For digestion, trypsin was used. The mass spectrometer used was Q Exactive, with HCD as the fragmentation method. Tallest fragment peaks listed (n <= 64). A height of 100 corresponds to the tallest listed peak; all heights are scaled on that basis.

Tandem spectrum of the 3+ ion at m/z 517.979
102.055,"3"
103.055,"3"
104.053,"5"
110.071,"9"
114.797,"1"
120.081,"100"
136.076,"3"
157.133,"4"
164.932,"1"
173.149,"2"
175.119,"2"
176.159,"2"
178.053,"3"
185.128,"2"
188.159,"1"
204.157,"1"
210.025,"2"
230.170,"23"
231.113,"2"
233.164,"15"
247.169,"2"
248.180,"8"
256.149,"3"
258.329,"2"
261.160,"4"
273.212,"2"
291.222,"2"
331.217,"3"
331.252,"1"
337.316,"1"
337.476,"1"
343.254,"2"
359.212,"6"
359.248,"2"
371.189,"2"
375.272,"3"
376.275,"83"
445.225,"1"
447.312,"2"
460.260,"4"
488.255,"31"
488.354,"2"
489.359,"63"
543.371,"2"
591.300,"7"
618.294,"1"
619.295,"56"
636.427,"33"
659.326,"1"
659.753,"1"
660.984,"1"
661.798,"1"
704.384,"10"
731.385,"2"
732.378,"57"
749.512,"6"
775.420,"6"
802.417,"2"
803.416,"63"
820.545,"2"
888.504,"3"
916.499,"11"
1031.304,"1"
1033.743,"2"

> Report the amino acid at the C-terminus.
K, lysine.

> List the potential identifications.
#1 [TMT6plex]-EEMLALFLK[TMT6plex]	99%

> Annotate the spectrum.
376.275 y1, 489.359 y2, 636.427 y3, 749.512 y4, 820.545 y5, 359.212 b1, 488.255 b2, 619.295 b3, 732.378 b4, 803.416 b5, 916.499 b6, 359.248 y1-17, 331.217 a1, 460.260 a2, 591.300 a3, 704.384 a4, 775.420 a5, 888.504 a6, 157.133 internal LA-28, 185.128 internal LA, 233.164 internal LF-28, 261.160 internal LF, 102.055 imm. E, 104.053 imm. M, 120.081 imm. F, 230.170 intact tag

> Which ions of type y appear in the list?
y1, y2, y3, y4 and y5.